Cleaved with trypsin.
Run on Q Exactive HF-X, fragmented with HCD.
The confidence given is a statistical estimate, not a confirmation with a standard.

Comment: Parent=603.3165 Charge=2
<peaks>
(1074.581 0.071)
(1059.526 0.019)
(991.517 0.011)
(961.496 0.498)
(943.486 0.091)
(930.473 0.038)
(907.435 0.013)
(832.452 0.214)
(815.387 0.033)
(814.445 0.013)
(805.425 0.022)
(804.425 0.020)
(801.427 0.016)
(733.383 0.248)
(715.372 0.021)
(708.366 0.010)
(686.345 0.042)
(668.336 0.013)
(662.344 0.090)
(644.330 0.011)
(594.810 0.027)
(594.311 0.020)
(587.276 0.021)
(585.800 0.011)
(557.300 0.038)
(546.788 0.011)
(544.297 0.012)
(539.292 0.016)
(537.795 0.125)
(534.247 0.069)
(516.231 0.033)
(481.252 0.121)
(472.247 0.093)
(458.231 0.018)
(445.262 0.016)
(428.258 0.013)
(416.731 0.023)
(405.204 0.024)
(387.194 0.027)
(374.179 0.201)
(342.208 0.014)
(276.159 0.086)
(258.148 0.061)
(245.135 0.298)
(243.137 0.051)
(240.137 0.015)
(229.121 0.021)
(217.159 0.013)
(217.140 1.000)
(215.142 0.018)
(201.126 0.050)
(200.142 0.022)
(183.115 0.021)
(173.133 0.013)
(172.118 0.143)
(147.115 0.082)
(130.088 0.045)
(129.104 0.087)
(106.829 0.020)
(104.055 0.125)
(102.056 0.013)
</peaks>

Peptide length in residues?
It contains 10 residues.

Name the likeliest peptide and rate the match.
MIEVAKEEEK
Posterior probability: 0.99

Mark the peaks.
  102.06 immonium E
  104.06 immonium M
  129.10 y1-H2O
  130.09 y1-NH3
  147.12 y1
  200.14 int AK
  201.13 int EV-CO
  215.14 int IE-CO
  217.14 a2
  229.12 int EV
  243.14 int IE
  245.14 b2
  258.15 y2-H2O
  276.16 y2
  342.21 int IEV
  374.18 b3
  387.19 y3-H2O
  405.20 y3
  416.73 y7++
  428.26 int EVAK
  458.23 int AKEE
  472.25 y8-H2O++
  481.25 y8++
  516.23 y4-H2O
  534.25 y4
  537.80 y9++
  594.31 parent-H2O++
  594.81 parent-H2O++ M+1
  644.33 y5-H2O
  662.34 y5
  715.37 y6-H2O
  733.38 y6
  801.43 b7
  814.45 y7-H2O
  832.45 y7
  930.47 b8
  943.49 y8-H2O
  961.50 y8
  1059.53 b9
  1074.58 y9

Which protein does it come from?
Co-chaperonin GroES (groES, A0A2R7ZWK1, Carnobacterium divergens), residues 10 to 19.

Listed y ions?
y1, y2, y3, y4, y5, y6, y7, y8 and y9.

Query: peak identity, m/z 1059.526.
The peak at m/z 1059.526 comes from b9, that is, the first 9 residues (MIEVAKEEE), charge 1+.